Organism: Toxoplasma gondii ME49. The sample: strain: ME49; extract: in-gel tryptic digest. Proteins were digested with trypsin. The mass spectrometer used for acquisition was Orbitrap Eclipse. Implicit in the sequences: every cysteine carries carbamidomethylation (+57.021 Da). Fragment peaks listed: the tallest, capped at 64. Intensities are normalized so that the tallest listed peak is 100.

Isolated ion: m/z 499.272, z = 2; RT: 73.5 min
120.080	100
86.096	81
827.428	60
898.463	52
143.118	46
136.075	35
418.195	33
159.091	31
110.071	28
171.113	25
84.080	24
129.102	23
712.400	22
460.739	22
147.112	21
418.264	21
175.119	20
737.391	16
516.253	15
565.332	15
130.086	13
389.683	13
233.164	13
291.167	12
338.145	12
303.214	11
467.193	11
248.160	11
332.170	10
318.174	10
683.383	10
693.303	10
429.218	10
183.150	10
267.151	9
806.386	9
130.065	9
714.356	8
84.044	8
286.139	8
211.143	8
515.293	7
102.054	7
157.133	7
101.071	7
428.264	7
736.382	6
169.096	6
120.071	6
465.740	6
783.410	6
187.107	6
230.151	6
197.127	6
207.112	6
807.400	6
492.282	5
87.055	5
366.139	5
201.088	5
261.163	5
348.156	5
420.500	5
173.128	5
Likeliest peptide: VADFFGLTK (confidence 99%)
Modified residues: none | Formula: C48H72N10O13 | Theoretical neutral mass: 996.5280 Da | Matched intensity: 52% | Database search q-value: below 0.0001 | Source protein: 30S ribosomal protein S5, putative (TGME49_285970, S8F5G8) | Residues: 662-670 | Measured neutral mass: 996.529 Da
Peak annotations: 147.11 -> y1; 248.16 -> y2; 418.26 -> y4; 565.33 -> y5; 712.40 -> y6; 827.43 -> y7; 898.46 -> y8; 171.11 -> b2; 286.14 -> b3; 129.10 -> y1-H2O; 130.09 -> y1-NH3; 230.15 -> y2-H2O; 143.12 -> a2; 467.19 -> internal DFFG; 84.08 -> Imm-K-NH3; 86.10 -> Imm-L/I; 120.08 -> Imm-F